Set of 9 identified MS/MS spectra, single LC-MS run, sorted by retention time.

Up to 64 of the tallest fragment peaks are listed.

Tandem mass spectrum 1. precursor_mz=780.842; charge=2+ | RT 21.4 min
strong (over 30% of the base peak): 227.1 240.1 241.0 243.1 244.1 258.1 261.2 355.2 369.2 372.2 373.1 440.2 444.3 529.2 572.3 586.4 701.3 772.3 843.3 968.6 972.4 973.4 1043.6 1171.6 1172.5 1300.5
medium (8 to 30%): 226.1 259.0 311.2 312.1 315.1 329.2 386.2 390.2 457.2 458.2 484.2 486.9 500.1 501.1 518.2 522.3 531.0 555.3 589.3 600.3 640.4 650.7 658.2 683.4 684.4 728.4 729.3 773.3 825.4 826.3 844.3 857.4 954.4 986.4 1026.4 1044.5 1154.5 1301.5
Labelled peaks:
243.1,y2-18
972.4,b9
843.3,b8
261.2,y2
1043.6,b10
701.3,b6
973.4,b9 isotope
444.3,b4
1171.6,b11
1300.5,b12
586.4,b11^2+
572.3,b5
1172.5,b11 isotope
683.4,b6-18
315.1,b3
1044.5,b10 isotope
1301.5,b12 isotope
501.1,y4-17
486.9,b9^2+
500.1,y4-18
522.3,b10^2+
518.2,y4
390.2,y3
1026.4,b10-17
954.4,b9-18
589.3,y5
826.3,b8-17
844.3,b8 isotope
825.4,b8-18
555.3,b5-17
1154.5,b11-17
Best match: ANEEKEAAEAQEQN
ID confidence: 99%
Could also be: n/a
Theoretical neutral mass: 1559.6700 Da | Protein match: Alba DNA/RNA-binding protein (IRP5, Q9LP53) | Taxon: Arabidopsis thaliana | Cleavage: one end was not made by the enzyme | Order taken from the database: A1-E3, Q13-N14

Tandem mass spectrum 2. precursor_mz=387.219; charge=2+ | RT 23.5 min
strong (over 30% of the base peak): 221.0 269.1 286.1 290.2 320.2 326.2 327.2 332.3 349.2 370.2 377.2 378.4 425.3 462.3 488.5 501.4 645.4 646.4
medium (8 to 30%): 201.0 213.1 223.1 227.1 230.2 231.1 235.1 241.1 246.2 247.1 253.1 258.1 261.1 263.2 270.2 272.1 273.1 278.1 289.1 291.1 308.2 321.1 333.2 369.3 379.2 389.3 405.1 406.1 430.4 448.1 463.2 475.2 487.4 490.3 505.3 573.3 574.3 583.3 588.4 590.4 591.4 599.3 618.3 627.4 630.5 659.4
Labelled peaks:
645.4,y6
326.2,y3
425.3,y4
269.1,y2
349.2,b3
646.4,y6 isotope
505.3,b5
588.4,y5
308.2,y3-18
Best match: KGYVGIH
ID confidence: 99%
Could also be: n/a
Theoretical neutral mass: 772.4232 Da | Cleavage: one end was not made by the enzyme | Order taken from the database: I6-H7

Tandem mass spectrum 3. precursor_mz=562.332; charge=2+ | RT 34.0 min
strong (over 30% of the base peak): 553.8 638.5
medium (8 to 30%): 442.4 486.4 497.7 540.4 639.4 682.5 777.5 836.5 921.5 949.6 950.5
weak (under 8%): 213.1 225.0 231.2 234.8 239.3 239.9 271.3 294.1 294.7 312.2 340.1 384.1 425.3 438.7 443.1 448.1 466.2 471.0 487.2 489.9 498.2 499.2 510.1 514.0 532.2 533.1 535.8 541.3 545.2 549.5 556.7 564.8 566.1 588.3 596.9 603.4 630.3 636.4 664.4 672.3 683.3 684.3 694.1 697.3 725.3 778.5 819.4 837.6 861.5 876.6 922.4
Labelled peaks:
553.8,parent-18^2+
638.5,y6
639.4,y6 isotope
949.6,b9
486.4,b4
497.7,y9^2+
950.5,b9 isotope
442.4,y4
777.5,y7-17
836.5,b8
921.5,a9
682.5,b6
837.6,b8 isotope
312.2,b3-18
664.4,b6-18
231.2,b2
213.1,b2-18
778.5,y7-17 isotope
876.6,y8-17
487.2,b4 isotope
Best match: ETVRPVPGLR
ID confidence: 99%
Could also be: n/a
Theoretical neutral mass: 1122.6509 Da | Cleavage: one end was not made by the enzyme | Order taken from the database: V3-R4, P5-V6, P7-G8

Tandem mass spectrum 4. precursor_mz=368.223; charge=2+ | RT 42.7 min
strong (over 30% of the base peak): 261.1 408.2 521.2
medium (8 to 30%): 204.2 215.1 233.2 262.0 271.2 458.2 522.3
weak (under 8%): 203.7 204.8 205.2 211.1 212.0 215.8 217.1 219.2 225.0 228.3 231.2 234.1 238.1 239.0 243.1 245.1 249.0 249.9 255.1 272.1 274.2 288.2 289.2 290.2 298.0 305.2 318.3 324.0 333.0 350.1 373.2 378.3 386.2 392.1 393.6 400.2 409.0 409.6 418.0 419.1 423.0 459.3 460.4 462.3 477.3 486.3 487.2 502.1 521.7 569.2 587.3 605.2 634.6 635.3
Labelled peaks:
261.1,y3
408.2,y4
521.2,y5
204.2,y2
215.1,b2
458.2,b4-17
243.1,y3-18
459.3,b4-17 isotope
Best match: TILFGGK
ID confidence: 98%
Could also be: n/a
Theoretical neutral mass: 734.4327 Da | Cleavage: one end was not made by the enzyme | Order taken from the database: T1-I2, G6-K7

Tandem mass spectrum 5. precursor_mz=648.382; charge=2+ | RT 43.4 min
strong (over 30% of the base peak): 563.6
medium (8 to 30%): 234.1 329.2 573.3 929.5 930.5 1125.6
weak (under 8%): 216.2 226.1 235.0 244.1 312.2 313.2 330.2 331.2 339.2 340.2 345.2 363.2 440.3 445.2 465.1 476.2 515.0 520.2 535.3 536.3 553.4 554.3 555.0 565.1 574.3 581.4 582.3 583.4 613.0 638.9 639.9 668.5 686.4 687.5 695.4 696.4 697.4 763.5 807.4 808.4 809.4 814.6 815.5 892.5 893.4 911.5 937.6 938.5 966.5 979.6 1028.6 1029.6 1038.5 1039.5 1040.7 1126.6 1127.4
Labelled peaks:
563.6,y10^2+
573.3,y5
929.5,y8
1125.6,y10
234.1,y2
930.5,y8 isotope
686.4,y6
1126.6,y10 isotope
814.6,y7
574.3,y5 isotope
1028.6,y9
515.0,y9^2+
695.4,a7
582.3,a6
1029.6,y9 isotope
815.5,y7 isotope
687.5,y6 isotope
Best match: AVPVDKLPLESK
ID confidence: 99%
Could also be: n/a
Theoretical neutral mass: 1294.7497 Da | Cleavage: one end was not made by the enzyme | Order taken from the database: A1-V2, P8-E10, S11-K12

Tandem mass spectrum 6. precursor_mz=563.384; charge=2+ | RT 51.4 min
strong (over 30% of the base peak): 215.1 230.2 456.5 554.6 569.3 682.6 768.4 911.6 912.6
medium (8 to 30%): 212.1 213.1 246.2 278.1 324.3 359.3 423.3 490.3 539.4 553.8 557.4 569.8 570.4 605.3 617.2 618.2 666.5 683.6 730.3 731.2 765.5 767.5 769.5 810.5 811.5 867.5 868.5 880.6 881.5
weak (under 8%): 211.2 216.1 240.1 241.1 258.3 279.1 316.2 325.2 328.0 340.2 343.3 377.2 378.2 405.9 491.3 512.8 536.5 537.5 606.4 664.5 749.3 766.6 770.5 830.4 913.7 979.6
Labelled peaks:
911.6,y8
912.6,y8 isotope
569.3,y5
682.6,y6
215.1,b2
456.5,y8^2+
554.6,parent-18^2+
246.2,y2
810.5,y7
683.6,y6 isotope
557.4,b5
767.5,b7
880.6,b8
811.5,y7 isotope
881.5,b8 isotope
490.3,b9^2+
359.3,y3
539.4,b5-18
512.8,y9^2+
405.9,y7^2+
316.2,b3
664.5,y6-18
979.6,b9
Best match: TITKLPILVK
ID confidence: 99%
Could also be: n/a
Theoretical neutral mass: 1124.7533 Da | Cleavage: one end was not made by the enzyme | Order taken from the database: P6-I7

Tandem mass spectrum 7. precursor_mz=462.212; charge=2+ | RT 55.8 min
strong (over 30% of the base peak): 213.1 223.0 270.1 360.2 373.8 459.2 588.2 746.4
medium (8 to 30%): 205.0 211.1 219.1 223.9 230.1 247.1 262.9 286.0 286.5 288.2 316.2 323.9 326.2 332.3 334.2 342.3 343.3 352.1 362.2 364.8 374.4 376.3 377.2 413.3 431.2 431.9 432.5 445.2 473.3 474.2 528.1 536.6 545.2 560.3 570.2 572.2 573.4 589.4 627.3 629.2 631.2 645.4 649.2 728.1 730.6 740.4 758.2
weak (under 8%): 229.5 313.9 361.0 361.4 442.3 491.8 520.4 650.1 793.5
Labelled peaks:
223.0,y2
334.2,y3-18
473.3,b4
211.1,b2
326.2,b3
352.1,y3
Best match: IPDFVEGM(ox)
ID confidence: 85%
Could also be: something unlisted 15%
Theoretical neutral mass: 922.4106 Da | Protein match: Delta(24)-sterol reductase (DIM, Q39085) | Taxon: Arabidopsis thaliana | Cleavage: one end was not made by the enzyme | Order taken from the database: I1-P2, G7-M8

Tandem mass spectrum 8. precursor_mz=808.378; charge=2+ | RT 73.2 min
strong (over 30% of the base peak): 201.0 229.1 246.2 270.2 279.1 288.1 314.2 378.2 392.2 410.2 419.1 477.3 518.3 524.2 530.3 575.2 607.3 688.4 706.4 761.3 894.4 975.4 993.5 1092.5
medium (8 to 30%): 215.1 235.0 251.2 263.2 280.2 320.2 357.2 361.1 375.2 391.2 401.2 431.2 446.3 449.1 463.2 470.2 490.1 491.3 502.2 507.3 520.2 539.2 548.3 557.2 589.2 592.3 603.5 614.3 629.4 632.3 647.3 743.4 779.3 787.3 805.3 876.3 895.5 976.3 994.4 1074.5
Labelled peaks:
246.2,y2
894.4,b9
975.4,b10-18
993.5,b10
270.2,b3-18
575.2,b6
524.2,y4
288.1,b3
1092.5,b11
761.3,b8-18
1074.5,b11-18
357.2,b4-18
876.3,b9-18
976.3,b10-18 isotope
895.5,b9 isotope
375.2,b4
557.2,b6-18
614.3,b7-18
632.3,b7
779.3,b8
994.4,b10 isotope
446.3,b5
361.1,y3
Best match: SSLSAEGFDVVYDIN
ID confidence: 99%
Could also be: n/a
Theoretical neutral mass: 1614.7413 Da | Cleavage: one end was not made by the enzyme | Order taken from the database: S1-L3, I14-N15

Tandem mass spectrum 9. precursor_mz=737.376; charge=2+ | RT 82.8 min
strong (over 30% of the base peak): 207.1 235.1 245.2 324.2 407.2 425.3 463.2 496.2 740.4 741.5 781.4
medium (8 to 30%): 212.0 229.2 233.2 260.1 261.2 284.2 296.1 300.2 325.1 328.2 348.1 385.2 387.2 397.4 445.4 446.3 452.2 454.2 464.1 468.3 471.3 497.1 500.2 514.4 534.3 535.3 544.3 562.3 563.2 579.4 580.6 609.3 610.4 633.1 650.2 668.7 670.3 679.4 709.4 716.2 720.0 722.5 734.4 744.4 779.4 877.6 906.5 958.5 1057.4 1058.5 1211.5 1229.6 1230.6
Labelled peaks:
740.4,y7
235.1,b2
207.1,a2
741.5,y7 isotope
463.2,b4
245.2,y2
1229.6,b12
562.3,b5
734.4,b7
464.1,b4 isotope
1230.6,b12 isotope
348.1,b3
1211.5,b12-18
544.3,b5-18
563.2,b5 isotope
534.3,a5
1057.4,b10
Best match: SFLDVGDPPETALL
ID confidence: 99%
Could also be: n/a
Theoretical neutral mass: 1472.7399 Da | Cleavage: one end was not made by the enzyme | Order taken from the database: S1-F2, G6-D7, P8-E10, T11-A12

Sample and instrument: Sampled organism(s): Arabidopsis thaliana. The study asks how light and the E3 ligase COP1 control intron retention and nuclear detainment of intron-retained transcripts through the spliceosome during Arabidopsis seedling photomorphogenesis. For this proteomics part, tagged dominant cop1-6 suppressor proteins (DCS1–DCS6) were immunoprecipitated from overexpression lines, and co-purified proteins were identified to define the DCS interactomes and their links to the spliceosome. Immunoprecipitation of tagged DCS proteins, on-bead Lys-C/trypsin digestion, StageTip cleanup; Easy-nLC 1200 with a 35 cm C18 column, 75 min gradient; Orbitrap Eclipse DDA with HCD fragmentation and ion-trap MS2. Sample conditions: genotype: DCS6 overexpression (YFP tag); treatment: immunoprecipitation bait DCS6 (YFP tag). Protease for the digest: trypsin. The data were collected using HCD fragmentation. Expect fragment mass errors of up to 0.5 m/z.